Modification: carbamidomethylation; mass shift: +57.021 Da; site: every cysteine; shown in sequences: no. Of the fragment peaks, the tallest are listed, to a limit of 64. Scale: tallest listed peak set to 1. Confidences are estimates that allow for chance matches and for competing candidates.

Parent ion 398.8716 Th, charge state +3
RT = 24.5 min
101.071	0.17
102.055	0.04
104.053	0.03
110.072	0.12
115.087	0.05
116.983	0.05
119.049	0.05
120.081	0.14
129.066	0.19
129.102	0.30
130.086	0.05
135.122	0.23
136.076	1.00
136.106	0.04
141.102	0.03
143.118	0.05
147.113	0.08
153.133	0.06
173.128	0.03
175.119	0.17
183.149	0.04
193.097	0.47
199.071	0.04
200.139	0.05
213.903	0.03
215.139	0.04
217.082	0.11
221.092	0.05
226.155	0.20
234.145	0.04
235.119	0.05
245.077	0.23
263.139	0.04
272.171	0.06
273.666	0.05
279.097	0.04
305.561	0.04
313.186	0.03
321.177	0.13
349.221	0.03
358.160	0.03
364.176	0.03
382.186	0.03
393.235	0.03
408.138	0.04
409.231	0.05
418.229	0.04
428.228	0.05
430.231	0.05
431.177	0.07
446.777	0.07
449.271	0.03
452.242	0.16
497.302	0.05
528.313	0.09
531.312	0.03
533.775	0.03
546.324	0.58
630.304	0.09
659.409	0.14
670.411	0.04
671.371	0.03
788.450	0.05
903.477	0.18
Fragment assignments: {"147.113": "y1", "234.145": "y2", "321.177": "y3", "449.271": "y4", "546.324": "y5", "273.666": "y5²⁺", "659.409": "y6", "788.450": "y7", "903.477": "y8", "452.242": "y8²⁺", "533.775": "y9²⁺", "129.066": "b2", "129.102": "y1-H2O", "130.086": "y1-NH3", "528.313": "y5-H2O", "101.071": "a2", "193.097": "internal GY-CO", "217.082": "internal N[Deamidated]E-CO", "221.092": "internal GY", "226.155": "internal PK", "245.077": "internal N[Deamidated]E", "279.097": "internal YN[Deamidated]", "313.186": "internal PKS", "358.160": "internal N[Deamidated]EI", "408.138": "internal YN[Deamidated]E", "102.055": "imm. E", "136.076": "imm. Y"}
Candidates, best first:
  AGYN[Deamidated]EIPKSSK [very strong]
Molecular formula: C52H83N13O19
Mass error: +0.1 ppm
Matched intensity: 68%
Bond coverage: 9 of 10
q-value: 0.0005
Source protein: Matrix extracellular phosphoglycoprotein (Mepe, Q8K4L6)
Species: Mus musculus
Stretches of unproven order: A1-G2

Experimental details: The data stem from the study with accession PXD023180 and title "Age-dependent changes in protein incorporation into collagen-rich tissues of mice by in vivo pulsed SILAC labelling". Species sampled: Mus musculus. The enzyme used for digestion was trypsin. These are HCD spectra.